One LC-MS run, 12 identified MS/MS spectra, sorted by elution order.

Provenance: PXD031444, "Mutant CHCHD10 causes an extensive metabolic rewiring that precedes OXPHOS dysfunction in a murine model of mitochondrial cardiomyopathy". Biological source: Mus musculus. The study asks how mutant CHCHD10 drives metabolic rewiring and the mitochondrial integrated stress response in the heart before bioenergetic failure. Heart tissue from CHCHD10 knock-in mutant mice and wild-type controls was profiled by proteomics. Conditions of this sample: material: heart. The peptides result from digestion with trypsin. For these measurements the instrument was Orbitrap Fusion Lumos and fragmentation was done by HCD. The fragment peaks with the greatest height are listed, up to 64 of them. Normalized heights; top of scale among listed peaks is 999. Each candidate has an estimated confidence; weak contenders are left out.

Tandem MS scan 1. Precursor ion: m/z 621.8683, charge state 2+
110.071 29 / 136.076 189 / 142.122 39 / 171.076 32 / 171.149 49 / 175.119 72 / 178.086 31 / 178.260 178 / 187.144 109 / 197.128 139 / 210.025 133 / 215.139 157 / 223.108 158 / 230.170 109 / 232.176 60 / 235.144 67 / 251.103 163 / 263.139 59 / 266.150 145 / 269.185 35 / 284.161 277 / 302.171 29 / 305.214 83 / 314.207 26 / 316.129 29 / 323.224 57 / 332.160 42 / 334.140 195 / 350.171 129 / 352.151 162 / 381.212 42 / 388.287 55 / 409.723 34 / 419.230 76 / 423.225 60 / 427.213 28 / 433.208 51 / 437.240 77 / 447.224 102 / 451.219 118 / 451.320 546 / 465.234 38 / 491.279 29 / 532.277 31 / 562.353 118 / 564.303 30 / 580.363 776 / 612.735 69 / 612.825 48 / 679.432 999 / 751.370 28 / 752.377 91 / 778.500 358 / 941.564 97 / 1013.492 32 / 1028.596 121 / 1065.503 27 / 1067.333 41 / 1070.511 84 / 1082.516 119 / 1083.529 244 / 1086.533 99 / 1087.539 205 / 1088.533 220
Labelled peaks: 451.32 = y1, 580.36 = y2, 679.43 = y3, 778.50 = y4, 941.56 = y5, 1028.60 = y6, 215.14 = b2, 302.17 = b3, 465.23 = b4, 564.30 = b5, 562.35 = y2-H2O, 197.13 = b2-H2O, 284.16 = b3-H2O, 447.22 = b4-H2O, 187.14 = a2, 437.24 = a4, 223.11 = int. SY-CO, 235.14 = int. YV-CO, 251.10 = int. SY, 263.14 = int. YV, 332.16 = int. SYV-H2O, 334.14 = int. TSY-H2O, 350.17 = int. SYV, 352.15 = int. TSY, 451.22 = int. TSYV, 136.08 = immonium Y, 305.21 = whole tag
Match: ITSYVVEK(tmtpro) 99%
Error: +2.3 ppm; From protein: Titin (Ttn, A2ASS6); Protein's organism: Mus musculus

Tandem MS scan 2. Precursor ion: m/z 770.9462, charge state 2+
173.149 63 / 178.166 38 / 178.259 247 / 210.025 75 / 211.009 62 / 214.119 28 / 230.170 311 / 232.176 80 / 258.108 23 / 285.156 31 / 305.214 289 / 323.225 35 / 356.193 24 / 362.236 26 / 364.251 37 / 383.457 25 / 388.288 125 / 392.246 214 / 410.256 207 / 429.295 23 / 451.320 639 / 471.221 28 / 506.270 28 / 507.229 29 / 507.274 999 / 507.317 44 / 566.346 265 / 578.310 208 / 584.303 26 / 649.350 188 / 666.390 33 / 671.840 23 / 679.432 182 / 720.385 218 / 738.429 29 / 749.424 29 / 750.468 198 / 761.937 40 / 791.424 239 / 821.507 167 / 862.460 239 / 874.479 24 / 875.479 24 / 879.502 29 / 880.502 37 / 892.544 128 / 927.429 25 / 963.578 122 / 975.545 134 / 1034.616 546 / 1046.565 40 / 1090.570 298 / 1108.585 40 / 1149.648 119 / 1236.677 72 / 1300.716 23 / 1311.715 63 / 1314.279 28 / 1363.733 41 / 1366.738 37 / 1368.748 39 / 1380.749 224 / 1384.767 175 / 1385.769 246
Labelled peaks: 451.32 = y1, 566.35 = y2, 679.43 = y3, 750.47 = y4, 821.51 = y5, 892.54 = y6, 963.58 = y7, 1034.62 = y8, 1149.65 = y9, 392.25 = b1, 507.27 = b2, 578.31 = b3, 649.35 = b4, 720.39 = b5, 791.42 = b6, 862.46 = b7, 975.55 = b8, 1090.57 = b9, 364.25 = a1, 761.94 = precursor-H2O^2, 214.12 = int. AAA, 258.11 = int. N(deam)AA, 285.16 = int. AAAA, 305.21 = whole tag
Match: (tmtpro)-SN(deam)AAAAALDK(tmtpro) 99%
Error: +1.6 ppm

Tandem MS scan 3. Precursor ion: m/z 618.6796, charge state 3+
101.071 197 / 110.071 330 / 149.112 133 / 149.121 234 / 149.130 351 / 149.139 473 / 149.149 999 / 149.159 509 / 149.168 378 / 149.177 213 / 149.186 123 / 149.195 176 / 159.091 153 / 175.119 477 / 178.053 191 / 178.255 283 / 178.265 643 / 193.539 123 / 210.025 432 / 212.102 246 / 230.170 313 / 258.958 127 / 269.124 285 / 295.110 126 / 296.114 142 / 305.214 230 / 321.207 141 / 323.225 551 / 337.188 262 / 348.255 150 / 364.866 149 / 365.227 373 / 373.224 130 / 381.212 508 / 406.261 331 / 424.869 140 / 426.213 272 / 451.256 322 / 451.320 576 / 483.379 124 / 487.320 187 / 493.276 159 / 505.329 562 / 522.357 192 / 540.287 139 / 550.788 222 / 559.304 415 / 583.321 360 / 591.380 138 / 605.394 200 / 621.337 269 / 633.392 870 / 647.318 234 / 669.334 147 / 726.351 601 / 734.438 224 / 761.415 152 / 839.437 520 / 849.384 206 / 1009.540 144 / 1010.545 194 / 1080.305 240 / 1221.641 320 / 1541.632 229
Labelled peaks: 175.12 = y1, 540.29 = y4, 669.33 = y5, 726.35 = y6, 839.44 = y7, 1009.54 = y9, 406.26 = b1, 505.33 = b2, 633.39 = b3, 487.32 = b2-H2O, 605.39 = a3, 269.12 = int. PNG, 101.07 = immonium Q, 110.07 = immonium H, 305.21 = whole tag, 1010.55 = y9+i
Match: (tmtpro)-TVQPNGLLGEEHVR selected as M+1 99%
From protein: FK506-binding protein 15 (Fkbp15, Q6P9Q6); Protein's organism: Mus musculus

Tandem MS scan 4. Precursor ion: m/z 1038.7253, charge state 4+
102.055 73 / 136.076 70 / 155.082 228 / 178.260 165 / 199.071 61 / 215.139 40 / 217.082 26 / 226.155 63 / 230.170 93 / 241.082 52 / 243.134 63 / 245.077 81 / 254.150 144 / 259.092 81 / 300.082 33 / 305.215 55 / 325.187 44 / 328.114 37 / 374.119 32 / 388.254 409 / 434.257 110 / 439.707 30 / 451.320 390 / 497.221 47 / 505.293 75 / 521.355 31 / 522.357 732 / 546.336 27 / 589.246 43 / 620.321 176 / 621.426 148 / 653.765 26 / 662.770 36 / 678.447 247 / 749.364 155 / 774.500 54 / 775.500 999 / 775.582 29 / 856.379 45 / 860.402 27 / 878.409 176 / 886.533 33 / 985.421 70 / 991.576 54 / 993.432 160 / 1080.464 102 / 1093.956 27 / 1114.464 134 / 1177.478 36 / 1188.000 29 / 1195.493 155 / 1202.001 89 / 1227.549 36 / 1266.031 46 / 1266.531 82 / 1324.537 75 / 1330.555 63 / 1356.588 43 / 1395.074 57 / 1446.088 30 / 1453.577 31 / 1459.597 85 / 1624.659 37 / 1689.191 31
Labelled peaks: 451.32 = y1, 522.36 = y2, 621.43 = y3, 678.45 = y4, 775.50 = y5, 388.25 = y5^2, 991.58 = y7, 434.26 = b1, 505.29 = b2, 620.32 = b3, 749.36 = b4, 878.41 = b5, 993.43 = b6, 1080.46 = b7, 1195.49 = b8, 1324.54 = b9, 1453.58 = b10, 1093.96 = b16^2, 1202.00 = b18^2, 1266.03 = b19^2, 1330.56 = b20^2, 1395.07 = b21^2, 1459.60 = b22^2, 886.53 = y6-H2O, 860.40 = b5-H2O, 1177.48 = b8-H2O, 155.08 = int. PG, 199.07 = int. SE-H2O, 215.14 = int. EL-CO, 217.08 = int. SE, 241.08 = int. EE-H2O, 243.13 = int. EL, 245.08 = int. DE, 254.15 = int. PGV, 259.09 = int. EE, 325.19 = int. PGVA, 374.12 = int. DEE, 102.06 = immonium E, 136.08 = immonium Y, 305.22 = whole tag, 1266.53 = b19^2+i
Match: (tmtpro)-EADEEDSDEETSYPERSEQEEELESEPGVAK(tmtpro) selected as M+1 99%
From protein: Mitochondrial transcription rescue factor 1 (Mtres1, Q9CQF4); Protein's organism: Mus musculus

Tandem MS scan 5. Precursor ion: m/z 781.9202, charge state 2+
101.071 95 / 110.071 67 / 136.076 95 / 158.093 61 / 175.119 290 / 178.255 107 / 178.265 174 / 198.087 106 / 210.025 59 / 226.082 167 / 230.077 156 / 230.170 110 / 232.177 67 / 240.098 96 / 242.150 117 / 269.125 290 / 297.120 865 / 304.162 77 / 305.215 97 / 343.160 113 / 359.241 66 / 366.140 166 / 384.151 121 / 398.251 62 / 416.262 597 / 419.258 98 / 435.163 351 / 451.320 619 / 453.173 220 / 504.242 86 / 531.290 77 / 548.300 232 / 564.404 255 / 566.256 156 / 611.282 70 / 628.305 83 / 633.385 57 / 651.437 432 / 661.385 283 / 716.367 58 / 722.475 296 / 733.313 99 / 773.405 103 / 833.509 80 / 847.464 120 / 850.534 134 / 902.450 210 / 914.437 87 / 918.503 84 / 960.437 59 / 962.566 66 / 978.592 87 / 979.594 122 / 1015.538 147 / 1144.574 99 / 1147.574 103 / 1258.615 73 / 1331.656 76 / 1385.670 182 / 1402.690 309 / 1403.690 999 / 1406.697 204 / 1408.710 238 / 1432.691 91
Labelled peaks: 175.12 = y1, 416.26 = y3, 531.29 = y4, 716.37 = y6, 902.45 = y7, 1015.54 = y8, 1144.57 = y9, 419.26 = b1, 548.30 = b2, 661.39 = b3, 847.46 = b4, 918.50 = b5, 1147.57 = b7, 158.09 = y1-NH3, 398.25 = y3-H2O, 628.31 = y5-NH3, 1258.62 = b8-NH3, 633.39 = a3, 773.41 = precursor-NH3^2, 101.07 = immonium Q, 305.22 = whole tag
Match: (tmtpro)-NEIWANDQIR 99%
Error: +5.4 ppm; From protein: Trifunctional enzyme subunit alpha, mitochondrial (Hadha, Q8BMS1); Protein's organism: Mus musculus

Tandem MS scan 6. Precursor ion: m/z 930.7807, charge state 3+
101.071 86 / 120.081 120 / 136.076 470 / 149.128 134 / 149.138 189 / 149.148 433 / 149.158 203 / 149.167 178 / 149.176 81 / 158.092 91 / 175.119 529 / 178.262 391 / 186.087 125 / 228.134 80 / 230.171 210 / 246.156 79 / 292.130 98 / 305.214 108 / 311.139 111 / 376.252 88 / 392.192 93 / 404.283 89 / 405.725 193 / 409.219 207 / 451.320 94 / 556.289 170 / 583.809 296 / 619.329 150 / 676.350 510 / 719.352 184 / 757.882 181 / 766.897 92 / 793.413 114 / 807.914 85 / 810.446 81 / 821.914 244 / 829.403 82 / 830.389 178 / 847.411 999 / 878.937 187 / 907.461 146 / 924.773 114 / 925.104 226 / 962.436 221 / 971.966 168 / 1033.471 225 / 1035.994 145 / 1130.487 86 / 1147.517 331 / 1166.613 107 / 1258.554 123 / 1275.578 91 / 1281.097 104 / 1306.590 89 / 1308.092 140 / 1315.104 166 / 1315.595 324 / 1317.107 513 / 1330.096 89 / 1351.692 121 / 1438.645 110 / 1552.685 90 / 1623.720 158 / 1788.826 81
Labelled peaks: 175.12 = y1, 246.16 = y2, 409.22 = y3, 556.29 = y4, 719.35 = y5, 847.41 = y6, 962.44 = y7, 1033.47 = y8, 1147.52 = y9, 1275.58 = y10, 1438.65 = y11, 1552.69 = y12, 1623.72 = y13, 376.25 = b1, 810.45 = b4, 405.73 = b4^2, 1166.61 = b7, 583.81 = b7^2, 619.33 = b8^2, 1351.69 = b9, 676.35 = b9^2, 757.88 = b10^2, 821.91 = b11^2, 878.94 = b12^2, 971.97 = b14^2, 1035.99 = b15^2, 158.09 = y1-NH3, 392.19 = y3-NH3, 830.39 = y6-NH3, 1130.49 = y9-NH3, 1258.55 = y10-NH3, 793.41 = b4-NH3, 907.46 = b5-NH3, 924.77 = precursor-NH3^3, 186.09 = int. AN, 228.13 = int. NL, 292.13 = int. YQ, 311.14 = int. YF, 101.07 = immonium Q, 120.08 = immonium F, 136.08 = immonium Y, 305.21 = whole tag, 925.10 = precursor-NH3^3+i
Match: (tmtpro)-AYRDNLEANYQNADQYFYAR selected as M+1 99%
From protein: Serum amyloid A-4 protein (Saa4, P31532); Protein's organism: Mus musculus

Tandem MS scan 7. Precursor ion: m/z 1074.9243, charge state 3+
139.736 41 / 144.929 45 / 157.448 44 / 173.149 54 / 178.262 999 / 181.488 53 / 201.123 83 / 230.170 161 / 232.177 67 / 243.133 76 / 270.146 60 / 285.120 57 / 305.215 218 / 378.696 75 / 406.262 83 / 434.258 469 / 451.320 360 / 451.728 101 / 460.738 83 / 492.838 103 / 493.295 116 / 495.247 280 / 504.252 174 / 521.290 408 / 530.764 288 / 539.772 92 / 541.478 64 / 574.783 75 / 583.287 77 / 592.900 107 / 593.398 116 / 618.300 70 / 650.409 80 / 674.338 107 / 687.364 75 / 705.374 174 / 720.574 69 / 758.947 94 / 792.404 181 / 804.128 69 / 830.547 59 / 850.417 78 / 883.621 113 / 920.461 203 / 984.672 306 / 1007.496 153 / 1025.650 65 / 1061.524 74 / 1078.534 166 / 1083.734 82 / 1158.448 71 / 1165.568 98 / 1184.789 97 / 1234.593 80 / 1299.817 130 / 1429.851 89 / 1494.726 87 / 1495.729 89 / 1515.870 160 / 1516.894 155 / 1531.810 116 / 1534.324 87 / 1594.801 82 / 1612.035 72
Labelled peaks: 451.32 = y1, 883.62 = y2, 984.67 = y3, 492.84 = y3^2, 1083.73 = y4, 1184.79 = y5, 592.90 = y5^2, 1299.82 = y6, 650.41 = y6^2, 434.26 = b1, 521.29 = b2, 705.37 = b4, 792.40 = b5, 920.46 = b6, 1007.50 = b7, 1078.53 = b8, 1165.57 = b9, 1494.73 = b12, 687.36 = b4-H2O, 1234.59 = b10-H2O, 406.26 = a1, 493.30 = a2, 201.12 = int. SL, 243.13 = int. LE, 305.22 = whole tag, 593.40 = y5^2+i, 1495.73 = b12+i
Match: (tmtpro)-ESPSSQSASSLEVLSEDTVTK(tmtpro)K(tmtpro) selected as M+1 99%
From protein: Nascent polypeptide-associated complex subunit alpha, muscle-specific form (Naca, P70670); Protein's organism: Mus musculus

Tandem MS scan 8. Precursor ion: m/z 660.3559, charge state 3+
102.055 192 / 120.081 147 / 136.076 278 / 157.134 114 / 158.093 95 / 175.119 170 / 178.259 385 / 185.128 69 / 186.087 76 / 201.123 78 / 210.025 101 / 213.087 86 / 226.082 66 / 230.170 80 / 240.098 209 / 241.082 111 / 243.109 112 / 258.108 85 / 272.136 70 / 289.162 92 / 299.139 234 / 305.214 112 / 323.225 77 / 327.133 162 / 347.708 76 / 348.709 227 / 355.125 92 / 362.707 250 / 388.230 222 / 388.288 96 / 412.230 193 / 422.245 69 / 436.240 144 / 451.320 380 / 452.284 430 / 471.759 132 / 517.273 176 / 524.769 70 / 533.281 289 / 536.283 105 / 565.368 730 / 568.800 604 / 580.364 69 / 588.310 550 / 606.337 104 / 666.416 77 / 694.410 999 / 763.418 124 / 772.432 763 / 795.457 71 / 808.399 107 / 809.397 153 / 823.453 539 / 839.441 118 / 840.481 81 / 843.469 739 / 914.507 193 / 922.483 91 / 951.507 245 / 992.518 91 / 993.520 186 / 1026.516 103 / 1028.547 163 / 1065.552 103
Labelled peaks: 175.12 = y1, 289.16 = y2, 388.23 = y3, 517.27 = y4, 588.31 = y5, 772.43 = y7, 843.47 = y8, 914.51 = y9, 1028.55 = y10, 452.28 = b1, 565.37 = b2, 694.41 = b3, 823.45 = b4, 951.51 = b5, 1065.55 = b6, 158.09 = y1-NH3, 272.14 = y2-NH3, 666.42 = a3, 795.46 = a4, 157.13 = int. AL-CO, 185.13 = int. AL, 186.09 = int. NA, 243.11 = int. QN, 258.11 = int. Q(deam)Q, 102.06 = immonium E, 120.08 = immonium F, 305.21 = whole tag
Match: (tmtpro)-FLEQ(deam)QNAALAAEVNR 99%
Error: +0.7 ppm; From protein: Desmin (Des, P31001); Protein's organism: Mus musculus

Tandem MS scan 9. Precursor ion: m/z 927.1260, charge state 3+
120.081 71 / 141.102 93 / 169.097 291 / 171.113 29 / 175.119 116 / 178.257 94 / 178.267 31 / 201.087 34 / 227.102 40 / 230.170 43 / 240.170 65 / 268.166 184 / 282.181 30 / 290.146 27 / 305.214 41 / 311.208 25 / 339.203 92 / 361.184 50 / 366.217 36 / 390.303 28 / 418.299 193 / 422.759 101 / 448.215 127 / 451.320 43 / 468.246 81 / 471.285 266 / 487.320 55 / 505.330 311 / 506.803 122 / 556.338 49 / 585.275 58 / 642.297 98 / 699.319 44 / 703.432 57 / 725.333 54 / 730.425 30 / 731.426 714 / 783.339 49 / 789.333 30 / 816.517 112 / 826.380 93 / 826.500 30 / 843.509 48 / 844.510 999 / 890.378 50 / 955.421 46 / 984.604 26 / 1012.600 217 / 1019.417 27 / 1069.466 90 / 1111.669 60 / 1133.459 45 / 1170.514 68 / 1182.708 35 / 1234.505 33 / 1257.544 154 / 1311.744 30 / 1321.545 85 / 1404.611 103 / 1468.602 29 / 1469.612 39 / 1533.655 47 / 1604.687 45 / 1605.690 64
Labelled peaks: 175.12 = y1, 290.15 = y2, 361.18 = y3, 448.22 = y4, 585.28 = y5, 642.30 = y6, 789.33 = y7, 890.38 = y8, 1019.42 = y9, 1133.46 = y10, 1234.51 = y11, 1321.55 = y12, 1468.60 = y13, 418.30 = b1, 505.33 = b2, 731.43 = b4, 844.51 = b5, 1012.60 = b7, 1111.67 = b8, 1182.71 = b9, 1311.74 = b10, 725.33 = y7-CH4SO, 826.38 = y8-CH4SO, 955.42 = y9-CH4SO, 1069.47 = y10-CH4SO, 1170.51 = y11-CH4SO, 1257.54 = y12-CH4SO, 1404.61 = y13-CH4SO, 1533.66 = y14-CH4SO, 1604.69 = y15-CH4SO, 487.32 = b2-H2O, 826.50 = b5-H2O, 390.30 = a1, 703.43 = a4, 816.52 = a5, 984.60 = a7, 141.10 = int. PA-CO, 169.10 = int. PA, 171.11 = int. AV, 201.09 = int. AE, 227.10 = int. PE, 268.17 = int. PAV, 282.18 = int. LPA, 339.20 = int. PAVA, 468.25 = int. PAVAE, 120.08 = immonium F, 305.21 = whole tag, 1469.61 = y13+i, 1605.69 = y15-CH4SO+i
Match: (tmtpro)-LSPELPAVAEFSTNETM(ox)GHSADR 99%
Error: +3.8 ppm; From protein: Trifunctional enzyme subunit beta, mitochondrial (Hadhb, Q99JY0); Protein's organism: Mus musculus

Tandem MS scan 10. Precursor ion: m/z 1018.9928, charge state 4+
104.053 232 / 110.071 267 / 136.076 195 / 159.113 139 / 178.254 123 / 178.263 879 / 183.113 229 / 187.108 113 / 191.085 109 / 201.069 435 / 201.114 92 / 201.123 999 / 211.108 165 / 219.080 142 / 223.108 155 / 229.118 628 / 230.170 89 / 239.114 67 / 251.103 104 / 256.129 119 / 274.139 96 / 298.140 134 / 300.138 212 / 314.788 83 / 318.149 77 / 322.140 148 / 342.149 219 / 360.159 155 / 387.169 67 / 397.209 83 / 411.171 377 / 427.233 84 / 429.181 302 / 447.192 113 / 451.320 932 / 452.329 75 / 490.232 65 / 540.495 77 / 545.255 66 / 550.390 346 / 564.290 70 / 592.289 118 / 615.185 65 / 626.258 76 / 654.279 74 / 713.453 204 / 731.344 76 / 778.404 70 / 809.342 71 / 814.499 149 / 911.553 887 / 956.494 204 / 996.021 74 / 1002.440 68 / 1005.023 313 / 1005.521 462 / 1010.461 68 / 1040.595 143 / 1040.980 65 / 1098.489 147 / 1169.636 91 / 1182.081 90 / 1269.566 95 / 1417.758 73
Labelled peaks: 451.32 = y1, 550.39 = y2, 713.45 = y3, 814.50 = y4, 911.55 = y5, 1040.60 = y6, 1169.64 = y7, 1417.76 = y9, 956.49 = y13^2, 1005.02 = y14^2, 1182.08 = y17^2, 229.12 = b2, 360.16 = b3, 447.19 = b4, 996.02 = y14-H2O^2, 211.11 = b2-H2O, 342.15 = b3-H2O, 429.18 = b4-H2O, 201.12 = a2, 159.11 = int. SV-CO, 187.11 = int. SV, 191.09 = int. MS-CO, 201.07 = int. MS-H2O, 219.08 = int. MS, 223.11 = int. SY-CO, 239.11 = int. HT, 251.10 = int. SY, 256.13 = int. SVS-H2O, 274.14 = int. SVS, 300.14 = int. VMS-H2O, 318.15 = int. VMS, 322.14 = int. SYA, 592.29 = int. PPPYH, 104.05 = immonium M, 110.07 = immonium H, 136.08 = immonium Y, 1005.52 = y14^2+i
Match: EVMSVSYASTNLEWLHGC(cam)PPPYHTFEEPTYVK(tmtpro) 90%
Error: +1.8 ppm

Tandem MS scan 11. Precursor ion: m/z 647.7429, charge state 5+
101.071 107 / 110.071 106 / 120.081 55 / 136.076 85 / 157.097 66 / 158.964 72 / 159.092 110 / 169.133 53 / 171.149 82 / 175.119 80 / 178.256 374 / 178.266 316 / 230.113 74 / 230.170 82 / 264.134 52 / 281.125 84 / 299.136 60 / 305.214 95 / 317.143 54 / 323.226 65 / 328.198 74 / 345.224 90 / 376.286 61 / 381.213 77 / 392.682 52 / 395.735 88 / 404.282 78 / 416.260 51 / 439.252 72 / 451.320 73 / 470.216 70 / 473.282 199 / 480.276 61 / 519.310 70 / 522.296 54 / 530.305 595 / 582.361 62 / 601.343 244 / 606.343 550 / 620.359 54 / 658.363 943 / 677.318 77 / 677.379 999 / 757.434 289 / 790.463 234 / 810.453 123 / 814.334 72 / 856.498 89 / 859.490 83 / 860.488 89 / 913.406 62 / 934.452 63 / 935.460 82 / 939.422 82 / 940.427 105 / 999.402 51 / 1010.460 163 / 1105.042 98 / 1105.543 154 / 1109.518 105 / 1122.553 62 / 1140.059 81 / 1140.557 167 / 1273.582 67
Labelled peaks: 175.12 = y1, 345.22 = y3, 416.26 = y4, 473.28 = y5, 530.31 = y6, 601.34 = y7, 658.36 = y8, 757.43 = y9, 856.50 = y10, 404.28 = b1, 606.34 = b3, 677.38 = b4, 790.46 = b5, 1140.06 = b18^2, 328.20 = y3-NH3, 859.49 = b6-H2O, 376.29 = a1, 157.10 = int. VG, 230.11 = int. TQ, 299.14 = int. STQ-H2O, 317.14 = int. STQ, 101.07 = immonium Q, 110.07 = immonium H, 120.08 = immonium F, 136.08 = immonium Y, 305.21 = whole tag, 860.49 = b6-H2O+i, 1140.56 = b18^2+i
Match: (tmtpro)-VSDAISTQYPVVDHEFDAVVVGAGGAGLR selected as M+1 98%
From protein: Succinate dehydrogenase [ubiquinone] flavoprotein subunit, mitochondrial (Sdha, Q8K2B3); Protein's organism: Mus musculus

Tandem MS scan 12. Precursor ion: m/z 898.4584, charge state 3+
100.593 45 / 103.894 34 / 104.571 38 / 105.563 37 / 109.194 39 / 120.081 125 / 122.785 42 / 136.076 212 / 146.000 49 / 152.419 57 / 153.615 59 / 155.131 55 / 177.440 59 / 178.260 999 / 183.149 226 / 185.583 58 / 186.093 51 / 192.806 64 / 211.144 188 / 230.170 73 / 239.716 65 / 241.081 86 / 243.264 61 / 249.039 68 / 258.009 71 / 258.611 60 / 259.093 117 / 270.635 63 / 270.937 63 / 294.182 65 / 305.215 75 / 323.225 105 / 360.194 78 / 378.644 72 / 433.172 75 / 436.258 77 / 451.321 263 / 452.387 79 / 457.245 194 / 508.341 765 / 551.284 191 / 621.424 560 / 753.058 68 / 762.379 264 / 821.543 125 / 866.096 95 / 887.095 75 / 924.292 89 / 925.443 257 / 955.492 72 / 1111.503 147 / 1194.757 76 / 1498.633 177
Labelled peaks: 451.32 = y1, 508.34 = y2, 621.42 = y3, 821.54 = y5, 1194.76 = y8, 436.26 = b1, 551.28 = b2, 762.38 = b5, 925.44 = b6, 1111.50 = b8, 1498.63 = b11, 183.15 = int. PL-CO, 211.14 = int. PL, 241.08 = int. EE-H2O, 259.09 = int. EE, 136.08 = immonium Y, 305.22 = whole tag
Match: (tmtpro)-MDGPGYGEEEEPLYTVLGK(tmtpro) selected as M+1 90%
From protein: DDB1- and CUL4-associated factor 13 (Dcaf13, Q6PAC3); Protein's organism: Mus musculus